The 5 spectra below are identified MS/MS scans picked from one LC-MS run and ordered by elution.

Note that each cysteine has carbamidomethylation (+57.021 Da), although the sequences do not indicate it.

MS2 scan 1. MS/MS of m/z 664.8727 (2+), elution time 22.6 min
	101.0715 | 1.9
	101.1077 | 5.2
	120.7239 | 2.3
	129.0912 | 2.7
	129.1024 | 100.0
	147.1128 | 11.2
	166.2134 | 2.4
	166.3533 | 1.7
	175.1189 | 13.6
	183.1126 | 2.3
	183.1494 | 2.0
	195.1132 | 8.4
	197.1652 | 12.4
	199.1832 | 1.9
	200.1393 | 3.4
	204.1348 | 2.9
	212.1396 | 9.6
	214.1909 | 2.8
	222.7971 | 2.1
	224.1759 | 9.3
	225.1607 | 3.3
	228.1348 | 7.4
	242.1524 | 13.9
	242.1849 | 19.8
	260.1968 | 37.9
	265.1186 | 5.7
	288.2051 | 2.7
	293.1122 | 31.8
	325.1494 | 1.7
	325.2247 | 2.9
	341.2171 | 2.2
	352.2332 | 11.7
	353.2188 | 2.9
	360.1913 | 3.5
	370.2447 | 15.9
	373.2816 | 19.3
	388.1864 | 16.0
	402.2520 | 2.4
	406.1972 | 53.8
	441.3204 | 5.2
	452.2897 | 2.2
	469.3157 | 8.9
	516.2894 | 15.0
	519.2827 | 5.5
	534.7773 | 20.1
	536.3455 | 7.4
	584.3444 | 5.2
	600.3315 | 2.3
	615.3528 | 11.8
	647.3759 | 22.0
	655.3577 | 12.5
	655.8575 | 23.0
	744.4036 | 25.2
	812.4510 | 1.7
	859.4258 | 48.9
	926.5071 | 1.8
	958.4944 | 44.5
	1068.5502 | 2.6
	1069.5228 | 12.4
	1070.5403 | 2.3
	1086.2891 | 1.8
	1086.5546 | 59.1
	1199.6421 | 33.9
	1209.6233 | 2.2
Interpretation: KLQVDEVNNIR via the M+1 peak - secure
Molecular formula: C56H98N18O19
Monoisotopic mass: 1326.7256 Da
Cleavages seen: 10 of 10
From protein: Uncharacterized protein (PSYICH_LOCUS1829, A0A9P0CFR6)
Taxon: Psylliodes chrysocephalus
Neutral mass: 1327.731 Da (M+1 peak)
Assigned peaks:
* 175.1189 = y1
* 288.2051 = y2
* 402.2520 = y3
* 516.2894 = y4
* 615.3528 = y5
* 744.4036 = y6
* 859.4258 = y7
* 958.4944 = y8
* 1086.5546 = y9
* 1199.6421 = y10
* 600.3315 = y10++
* 242.1849 = b2
* 370.2447 = b3
* 469.3157 = b4
* 584.3444 = b5
* 812.4510 = b7
* 926.5071 = b8
* 1068.5502 = y9-H2O
* 1069.5228 = y9-NH3
* 534.7773 = y9-H2O++
* 224.1759 = b2-H2O
* 225.1607 = b2-NH3
* 352.2332 = b3-H2O
* 353.2188 = b3-NH3
* 452.2897 = b4-NH3
* 101.1077 = a1
* 214.1909 = a2
* 441.3204 = a4
* 655.3577 = prec-H2O++
* 655.8575 = prec-NH3++
* 200.1393 = internal QV-CO
* 228.1348 = internal QV
* 242.1524 = internal LQ
* 341.2171 = internal LQV
* 101.0715 = Imm-Q

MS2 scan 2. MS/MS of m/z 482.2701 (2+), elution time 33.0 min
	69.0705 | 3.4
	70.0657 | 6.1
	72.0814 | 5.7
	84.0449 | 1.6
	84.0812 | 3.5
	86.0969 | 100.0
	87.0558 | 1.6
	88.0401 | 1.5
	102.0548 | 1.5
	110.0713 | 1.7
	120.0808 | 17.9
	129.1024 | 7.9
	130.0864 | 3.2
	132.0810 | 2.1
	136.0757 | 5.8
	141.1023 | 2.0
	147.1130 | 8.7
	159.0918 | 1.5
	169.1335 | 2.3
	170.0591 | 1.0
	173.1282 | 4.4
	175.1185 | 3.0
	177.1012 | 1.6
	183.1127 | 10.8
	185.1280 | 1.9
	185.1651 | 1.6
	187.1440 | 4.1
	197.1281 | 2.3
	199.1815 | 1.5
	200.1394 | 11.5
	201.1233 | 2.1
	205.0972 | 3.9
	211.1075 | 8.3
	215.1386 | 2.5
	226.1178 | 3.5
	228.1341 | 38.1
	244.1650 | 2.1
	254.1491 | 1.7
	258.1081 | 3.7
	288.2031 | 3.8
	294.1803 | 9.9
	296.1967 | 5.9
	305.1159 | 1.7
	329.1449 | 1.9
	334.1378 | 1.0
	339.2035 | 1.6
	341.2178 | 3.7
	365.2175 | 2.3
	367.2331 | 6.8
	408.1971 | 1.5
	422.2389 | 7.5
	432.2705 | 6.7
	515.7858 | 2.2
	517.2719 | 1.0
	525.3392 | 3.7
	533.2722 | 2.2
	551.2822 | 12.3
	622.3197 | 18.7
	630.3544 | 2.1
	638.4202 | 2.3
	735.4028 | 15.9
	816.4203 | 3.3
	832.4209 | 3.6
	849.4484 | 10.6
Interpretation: INLAEGAFK via the M+1 peak - secure
Molecular formula: C44H71N11O13
Monoisotopic mass: 961.5233 Da
Cleavages seen: 8 of 8
From protein: Ubiquitin carboxyl-terminal hydrolase (PSYICH_LOCUS13794, A0A9P0GJK8)
Taxon: Psylliodes chrysocephalus
Neutral mass: 962.526 Da (M+1 peak)
Assigned peaks:
* 147.1130 = y1
* 294.1803 = y2
* 365.2175 = y3
* 422.2389 = y4
* 551.2822 = y5
* 622.3197 = y6
* 735.4028 = y7
* 849.4484 = y8
* 228.1341 = b2
* 341.2178 = b3
* 816.4203 = b8
* 129.1024 = y1-H2O
* 130.0864 = y1-NH3
* 533.2722 = y5-H2O
* 832.4209 = y8-NH3
* 211.1075 = b2-NH3
* 200.1394 = a2
* 185.1280 = internal LA
* 258.1081 = internal AEG
* 329.1449 = internal AEGA
* 84.0449 = Imm-E-H2O
* 84.0812 = Imm-K-NH3
* 86.0969 = Imm-L/I
* 87.0558 = Imm-N
* 102.0548 = Imm-E
* 120.0808 = Imm-F

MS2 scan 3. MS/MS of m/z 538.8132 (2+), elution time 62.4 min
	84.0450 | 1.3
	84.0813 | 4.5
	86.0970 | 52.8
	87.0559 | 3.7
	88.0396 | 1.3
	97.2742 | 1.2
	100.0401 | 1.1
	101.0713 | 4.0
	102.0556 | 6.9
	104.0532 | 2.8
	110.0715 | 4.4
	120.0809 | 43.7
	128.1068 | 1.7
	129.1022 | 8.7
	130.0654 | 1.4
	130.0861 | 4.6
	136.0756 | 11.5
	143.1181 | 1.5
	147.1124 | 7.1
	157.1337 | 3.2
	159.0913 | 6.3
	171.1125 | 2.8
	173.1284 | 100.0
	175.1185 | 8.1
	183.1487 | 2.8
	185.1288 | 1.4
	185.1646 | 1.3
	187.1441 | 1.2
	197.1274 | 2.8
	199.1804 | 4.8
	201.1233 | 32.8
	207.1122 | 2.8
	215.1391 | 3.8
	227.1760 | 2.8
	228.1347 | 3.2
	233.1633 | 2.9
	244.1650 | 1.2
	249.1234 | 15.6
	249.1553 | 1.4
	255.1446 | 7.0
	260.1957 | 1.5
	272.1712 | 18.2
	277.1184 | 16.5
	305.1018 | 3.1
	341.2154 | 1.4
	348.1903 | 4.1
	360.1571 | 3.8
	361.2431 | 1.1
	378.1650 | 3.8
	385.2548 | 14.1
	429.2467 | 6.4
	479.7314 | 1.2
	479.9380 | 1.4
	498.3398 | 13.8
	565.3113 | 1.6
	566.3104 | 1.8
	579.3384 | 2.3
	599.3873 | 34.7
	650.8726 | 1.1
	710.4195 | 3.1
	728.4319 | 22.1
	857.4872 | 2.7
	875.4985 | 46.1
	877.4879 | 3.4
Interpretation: SIFETLLPR via the M+1 peak - secure
Molecular formula: C50H82N12O14
Monoisotopic mass: 1074.6073 Da
Cleavages seen: 7 of 8
From protein: Phosphorylase b kinase regulatory subunit (PSYICH_LOCUS8431, A0A9P0D2N4)
Taxon: Psylliodes chrysocephalus
Neutral mass: 1075.612 Da (M+1 peak)
Assigned peaks:
* 175.1185 = y1
* 272.1712 = y2
* 385.2548 = y3
* 498.3398 = y4
* 599.3873 = y5
* 728.4319 = y6
* 875.4985 = y7
* 201.1233 = b2
* 348.1903 = b3
* 255.1446 = y2-NH3
* 710.4195 = y6-H2O
* 857.4872 = y7-H2O
* 429.2467 = y7-H2O++
* 173.1284 = a2
* 187.1441 = internal TL-CO
* 197.1274 = internal TL-H2O
* 199.1804 = internal LL-CO
* 215.1391 = internal TL
* 227.1760 = internal LL
* 249.1234 = internal FE-CO
* 277.1184 = internal FE
* 360.1571 = internal FET-H2O
* 378.1650 = internal FET
* 84.0450 = Imm-E-H2O
* 86.0970 = Imm-L/I
* 102.0556 = Imm-E
* 120.0809 = Imm-F

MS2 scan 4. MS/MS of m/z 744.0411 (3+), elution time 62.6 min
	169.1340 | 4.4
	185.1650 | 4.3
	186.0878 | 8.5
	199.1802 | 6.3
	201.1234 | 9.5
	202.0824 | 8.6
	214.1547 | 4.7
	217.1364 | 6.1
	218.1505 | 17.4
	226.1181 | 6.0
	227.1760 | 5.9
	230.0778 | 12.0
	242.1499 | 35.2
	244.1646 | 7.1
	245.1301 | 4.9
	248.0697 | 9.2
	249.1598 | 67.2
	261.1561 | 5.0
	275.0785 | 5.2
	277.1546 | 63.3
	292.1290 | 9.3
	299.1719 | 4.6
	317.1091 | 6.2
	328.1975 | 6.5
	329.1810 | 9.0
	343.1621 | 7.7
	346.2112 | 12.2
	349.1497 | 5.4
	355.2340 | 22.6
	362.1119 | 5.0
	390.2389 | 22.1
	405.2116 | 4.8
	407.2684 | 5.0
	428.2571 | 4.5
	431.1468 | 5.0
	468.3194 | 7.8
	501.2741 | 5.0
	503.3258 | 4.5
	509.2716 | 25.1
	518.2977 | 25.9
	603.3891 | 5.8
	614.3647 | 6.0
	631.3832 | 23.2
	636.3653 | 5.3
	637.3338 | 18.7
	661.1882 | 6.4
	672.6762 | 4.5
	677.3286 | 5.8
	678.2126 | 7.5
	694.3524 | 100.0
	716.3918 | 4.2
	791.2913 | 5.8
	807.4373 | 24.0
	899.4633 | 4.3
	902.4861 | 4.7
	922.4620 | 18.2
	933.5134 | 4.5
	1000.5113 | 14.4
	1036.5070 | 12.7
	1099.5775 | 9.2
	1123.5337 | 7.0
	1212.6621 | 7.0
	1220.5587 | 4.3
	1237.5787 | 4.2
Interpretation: YILQILSCNSNDIGQYQAK via the M+2 peak - secure
Molecular formula: C97H154N26O32S
Monoisotopic mass: 2227.0943 Da
Cleavages seen: 14 of 18
From protein: non-specific serine/threonine protein kinase (PSYICH_LOCUS4557, A0A9P0CR31)
Taxon: Psylliodes chrysocephalus
Neutral mass: 2229.101 Da (M+2 peak)
Assigned peaks:
* 218.1505 = y2
* 346.2112 = y3
* 509.2716 = y4
* 637.3338 = y5
* 694.3524 = y6
* 807.4373 = y7
* 922.4620 = y8
* 1036.5070 = y9
* 1123.5337 = y10
* 1237.5787 = y11
* 277.1546 = b2
* 390.2389 = b3
* 518.2977 = b4
* 631.3832 = b5
* 201.1234 = y2-NH3
* 328.1975 = y3-H2O
* 329.1810 = y3-NH3
* 677.3286 = y6-NH3
* 1220.5587 = y11-NH3
* 501.2741 = b4-NH3
* 249.1598 = a2
* 603.3891 = a5
* 186.0878 = internal GQ
* 199.1802 = internal IL-CO
* 202.0824 = internal NS
* 214.1547 = internal LQ-CO
* 227.1760 = internal IL
* 230.0778 = internal ND
* 242.1499 = internal LQ
* 248.0697 = internal SC
* 275.0785 = internal CN
* 292.1290 = internal QY
* 299.1719 = internal IGQ
* 317.1091 = internal SND
* 343.1621 = internal NDI
* 349.1497 = internal GQY
* 355.2340 = internal ILQ
* 362.1119 = internal SCN
* 468.3194 = internal ILQI

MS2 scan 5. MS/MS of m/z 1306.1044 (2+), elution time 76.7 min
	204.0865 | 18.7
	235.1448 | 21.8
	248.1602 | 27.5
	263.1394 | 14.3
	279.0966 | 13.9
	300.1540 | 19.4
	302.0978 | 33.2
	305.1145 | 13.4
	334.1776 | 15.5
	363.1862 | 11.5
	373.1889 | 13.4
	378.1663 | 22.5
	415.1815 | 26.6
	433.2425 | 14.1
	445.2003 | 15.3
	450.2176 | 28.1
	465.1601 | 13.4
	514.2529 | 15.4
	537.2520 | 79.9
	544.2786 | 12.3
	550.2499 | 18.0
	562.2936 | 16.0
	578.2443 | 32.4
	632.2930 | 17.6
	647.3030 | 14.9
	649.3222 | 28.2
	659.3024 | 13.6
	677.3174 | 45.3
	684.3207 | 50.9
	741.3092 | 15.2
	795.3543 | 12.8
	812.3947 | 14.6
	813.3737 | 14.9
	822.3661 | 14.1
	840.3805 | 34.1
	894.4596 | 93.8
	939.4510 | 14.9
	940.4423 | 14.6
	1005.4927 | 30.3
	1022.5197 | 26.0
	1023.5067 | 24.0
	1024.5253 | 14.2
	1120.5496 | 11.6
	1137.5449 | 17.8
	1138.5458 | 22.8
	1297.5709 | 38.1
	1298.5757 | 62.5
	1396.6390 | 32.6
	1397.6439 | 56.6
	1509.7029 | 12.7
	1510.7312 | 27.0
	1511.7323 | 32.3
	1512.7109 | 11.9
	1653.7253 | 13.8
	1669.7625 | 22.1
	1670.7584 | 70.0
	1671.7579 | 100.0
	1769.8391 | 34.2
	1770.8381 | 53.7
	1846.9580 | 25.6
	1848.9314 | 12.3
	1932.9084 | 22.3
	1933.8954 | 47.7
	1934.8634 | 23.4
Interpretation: VYDEGLYVCIVCDQPLFSSDTK via the M+3 peak - secure
Molecular formula: C115H174N26O39S2
Monoisotopic mass: 2607.1873 Da
Cleavages seen: 16 of 21
From protein: Peptide-methionine (R)-S-oxide reductase (PSYICH_LOCUS863, A0A9P0CBJ6)
Taxon: Psylliodes chrysocephalus
Neutral mass: 2610.194 Da (M+3 peak)
Assigned peaks:
* 248.1602 = y2
* 363.1862 = y3
* 450.2176 = y4
* 537.2520 = y5
* 684.3207 = y6
* 894.4596 = y8
* 1022.5197 = y9
* 1137.5449 = y10
* 1297.5709 = y11
* 1396.6390 = y12
* 1509.7029 = y13
* 1669.7625 = y14
* 263.1394 = b2
* 378.1663 = b3
* 677.3174 = b6
* 840.3805 = b7
* 939.4510 = b8
* 1005.4927 = y9-NH3
* 659.3024 = b6-H2O
* 822.3661 = b7-H2O
* 235.1448 = a2
* 649.3222 = a6
* 300.1540 = internal EGL
* 302.0978 = internal DEG
* 334.1776 = internal GLY
* 373.1889 = internal VCI
* 415.1815 = internal DEGL
* 433.2425 = internal GLYV
* 465.1601 = internal YDEG
* 647.3030 = internal PLFSSD
* 1138.5458 = y10 isotope
* 1298.5757 = y11 isotope
* 1397.6439 = y12 isotope
* 1670.7584 = y14 isotope
* 1671.7579 = y14 2nd isotope

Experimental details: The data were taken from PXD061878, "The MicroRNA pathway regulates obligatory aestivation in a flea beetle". The sample was sourced from Psylliodes chrysocephalus. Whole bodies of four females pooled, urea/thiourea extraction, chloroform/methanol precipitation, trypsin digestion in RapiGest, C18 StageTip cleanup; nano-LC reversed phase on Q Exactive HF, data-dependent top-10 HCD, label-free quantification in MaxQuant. Sample details: material: whole body, adult females (pool of 4). Peptides were produced with trypsin as the protease. Ions fragmented via HCD.